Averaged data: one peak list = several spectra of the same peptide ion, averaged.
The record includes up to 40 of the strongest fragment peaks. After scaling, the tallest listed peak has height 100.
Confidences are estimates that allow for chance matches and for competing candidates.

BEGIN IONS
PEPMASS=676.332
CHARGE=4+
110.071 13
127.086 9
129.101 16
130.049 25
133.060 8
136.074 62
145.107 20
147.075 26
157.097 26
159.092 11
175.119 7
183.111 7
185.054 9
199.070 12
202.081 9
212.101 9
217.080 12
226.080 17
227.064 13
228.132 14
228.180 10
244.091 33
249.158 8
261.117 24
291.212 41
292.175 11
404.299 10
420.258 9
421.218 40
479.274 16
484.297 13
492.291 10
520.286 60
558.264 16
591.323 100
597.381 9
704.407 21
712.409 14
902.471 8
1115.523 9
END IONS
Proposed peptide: [iTRAQ4plex]-FEVAISEMPNK[iTRAQ4plex]IDC[Carbamidomethyl]NEYINQ [probable, 90%]
Theoretical neutral mass: 2701.2971 Da
Bond coverage: 7 of 19
Residues the ladder does not order: S6-I18
Peak assignments: b4 = 591.323, Y immonium = 136.074, b3 = 520.286, b2 = 421.218, y2-NH3 = 244.091, y1 = 147.075, y1-NH3 = 130.049, y2 = 261.117, b5 = 704.407, whole tag = 145.107, internal IN = 228.132, internal PNK[iTRAQ4plex]ID = 712.409, internal PNK[iTRAQ4plex] = 484.297, internal SE-H2O = 199.070, internal SE = 217.080, b1 = 292.175, a3 = 492.291, internal PN = 212.101, internal PNK[iTRAQ4plex]I = 597.381, b7-H2O = 902.471

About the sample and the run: This one is from Plasmodium falciparum. How were the ions fragmented? By HCD.